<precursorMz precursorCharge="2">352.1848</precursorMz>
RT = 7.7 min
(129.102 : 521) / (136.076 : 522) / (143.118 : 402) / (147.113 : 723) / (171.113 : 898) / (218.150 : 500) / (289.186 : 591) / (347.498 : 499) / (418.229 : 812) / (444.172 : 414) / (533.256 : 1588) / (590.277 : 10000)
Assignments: 590.277 is y6; 533.256 is y5; 171.113 is b2; 418.229 is y4; 147.113 is y1; 289.186 is y3; 129.102 is y1-H2O; 218.150 is y2; 143.118 is a2
Putative peptide: IGDEAAK
Match probability: 99%
Mods: none
Calculated monoisotopic mass: 702.3548 Da
Matched intensity: 92%
Backbone bonds with an ion: 6 of 6
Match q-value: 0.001
Measured neutral mass: 702.355 Da
Residues the ladder does not order: none

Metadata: Digestion: trypsin. Acquisition was done on Orbitrap Astral.